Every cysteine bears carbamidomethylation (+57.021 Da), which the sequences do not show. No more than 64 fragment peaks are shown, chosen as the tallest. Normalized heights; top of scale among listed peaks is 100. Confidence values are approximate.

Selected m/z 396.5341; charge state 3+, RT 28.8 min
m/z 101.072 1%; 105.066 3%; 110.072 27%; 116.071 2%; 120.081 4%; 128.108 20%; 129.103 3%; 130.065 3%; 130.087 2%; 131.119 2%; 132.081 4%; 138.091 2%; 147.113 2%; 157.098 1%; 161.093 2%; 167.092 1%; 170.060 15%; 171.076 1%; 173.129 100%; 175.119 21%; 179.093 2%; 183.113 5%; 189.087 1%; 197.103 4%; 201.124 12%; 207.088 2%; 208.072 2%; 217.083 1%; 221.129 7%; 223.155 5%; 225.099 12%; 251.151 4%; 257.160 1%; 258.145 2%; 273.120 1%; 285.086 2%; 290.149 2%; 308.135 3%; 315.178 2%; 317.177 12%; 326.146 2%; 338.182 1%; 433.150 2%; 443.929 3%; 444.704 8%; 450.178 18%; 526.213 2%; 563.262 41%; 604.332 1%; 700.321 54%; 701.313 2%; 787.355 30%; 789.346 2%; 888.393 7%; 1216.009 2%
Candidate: SIVTSHLCDR
Probability correct: 99%
Molecular formula: C48H82N16O17S | Calculated mass: 1186.5765 Da | Intensity explained: 78% | Cleavages seen: 8 of 9 | From protein: Phosphoglucomutase (HMPREF9195_01812, A0AA87NTH3) | Location: 360-369
Fragment ions: 175.119 is y1, 290.149 is y2, 450.178 is y3, 563.262 is y4, 700.321 is y5, 787.355 is y6, 888.393 is y7, 444.704 is y7^2, 201.124 is b2, 273.120 is y2-17, 433.150 is y3-17, 183.113 is b2-18, 173.129 is a2, 161.093 is int TS-28, 171.076 is int TS-18, 189.087 is int TS, 197.103 is int SH-28, 207.088 is int SH-18, 223.155 is int HL-28, 225.099 is int SH, 251.151 is int HL, 308.135 is int TSH-18, 326.146 is int TSH, 338.182 is int SHL, 526.213 is int HLCD, 110.072 is imm. H

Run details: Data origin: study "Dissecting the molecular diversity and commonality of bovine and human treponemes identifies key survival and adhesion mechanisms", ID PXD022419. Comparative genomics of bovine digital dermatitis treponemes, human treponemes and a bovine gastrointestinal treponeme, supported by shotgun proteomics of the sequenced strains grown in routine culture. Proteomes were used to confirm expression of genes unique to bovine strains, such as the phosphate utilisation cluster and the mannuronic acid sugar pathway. The sample: material: cell pellet. Proteins were cut into peptides with trypsin. The mass spectrometer used for acquisition was Q Exactive.